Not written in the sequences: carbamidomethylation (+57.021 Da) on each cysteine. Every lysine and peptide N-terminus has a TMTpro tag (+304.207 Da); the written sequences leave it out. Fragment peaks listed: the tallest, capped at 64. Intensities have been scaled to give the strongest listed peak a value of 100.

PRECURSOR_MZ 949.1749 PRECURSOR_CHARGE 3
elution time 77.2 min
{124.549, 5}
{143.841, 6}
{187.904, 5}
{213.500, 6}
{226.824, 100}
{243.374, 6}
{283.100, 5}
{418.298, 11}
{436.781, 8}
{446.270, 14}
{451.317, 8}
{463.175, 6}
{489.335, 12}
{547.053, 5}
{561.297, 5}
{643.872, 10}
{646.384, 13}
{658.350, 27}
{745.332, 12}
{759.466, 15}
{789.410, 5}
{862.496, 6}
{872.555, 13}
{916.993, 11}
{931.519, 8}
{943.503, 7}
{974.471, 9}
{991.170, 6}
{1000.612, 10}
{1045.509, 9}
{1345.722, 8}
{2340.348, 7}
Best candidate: NQVLLQANTSVLSQANAMPN[Deamidated]SALR
Est. probability: 90%
Alternatives: -
Monoisotopic mass: 2844.5088 Da
Error: -2.1 ppm
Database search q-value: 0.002
Observed mass: 2844.503 Da
Order not fixed by the main ion series: N1-V3, A7-Q14, N16-M18, S21-R24
Assignments:
| m/z | ion |
|---|---|
| 446.270 | y4 |
| 561.297 | y5 |
| 658.350 | y6 |
| 974.471 | y9 |
| 1045.509 | y10 |
| 646.384 | b3 |
| 759.466 | b4 |
| 872.555 | b5 |
| 1000.612 | b6 |
| 943.503 | precursor-NH3^3+ |

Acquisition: Protease: trypsin. MS/MS acquired on Orbitrap Fusion Lumos.